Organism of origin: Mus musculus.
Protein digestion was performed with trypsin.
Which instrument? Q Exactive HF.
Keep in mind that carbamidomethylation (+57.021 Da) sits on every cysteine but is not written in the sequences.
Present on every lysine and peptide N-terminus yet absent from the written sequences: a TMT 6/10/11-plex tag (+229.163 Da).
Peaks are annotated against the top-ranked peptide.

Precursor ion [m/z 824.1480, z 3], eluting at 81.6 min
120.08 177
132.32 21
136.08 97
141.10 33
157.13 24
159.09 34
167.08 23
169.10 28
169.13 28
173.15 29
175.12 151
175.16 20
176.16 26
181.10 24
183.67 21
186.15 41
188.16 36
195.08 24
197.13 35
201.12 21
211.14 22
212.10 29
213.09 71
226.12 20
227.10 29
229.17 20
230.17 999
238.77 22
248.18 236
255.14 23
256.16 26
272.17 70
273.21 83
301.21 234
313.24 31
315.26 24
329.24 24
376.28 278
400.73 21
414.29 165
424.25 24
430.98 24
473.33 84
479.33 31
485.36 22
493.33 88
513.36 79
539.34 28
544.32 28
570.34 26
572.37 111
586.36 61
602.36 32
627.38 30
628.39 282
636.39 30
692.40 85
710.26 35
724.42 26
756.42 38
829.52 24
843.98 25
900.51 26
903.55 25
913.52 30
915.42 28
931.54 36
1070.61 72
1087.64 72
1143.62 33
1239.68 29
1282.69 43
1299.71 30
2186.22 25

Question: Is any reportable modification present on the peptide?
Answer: No, none.

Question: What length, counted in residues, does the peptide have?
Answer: The peptide has 17 residues.

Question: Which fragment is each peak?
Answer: 175.12 y1+ +R, 272.17 y2+ +P, 1087.64 y9+, 544.32 y9++, 1299.71 y11+ +PD, 301.21 b1+ +A, 414.29 b2+ +L, 513.36 b3+ +V, 628.39 b4+ +D, 493.33 b5++ +K, 586.36 b6++ +W, 692.40 b8++ +PD, 255.14 y2-NH3+, 1070.61 y9-NH3+, 1282.69 y11-NH3+, 913.52 y13-NH3++, 273.21 a1+, 485.36 a3+, 756.42 internal-DKWP, 120.08 immonium F, 159.09 immonium W, 230.17 cleaved tag

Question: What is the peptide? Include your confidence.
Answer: ALVDKWPDFNTVVVRPR 99%

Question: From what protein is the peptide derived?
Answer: Glycine N-acyltransferase-like protein (Gm4952, Q5FW57), residues 44 to 60.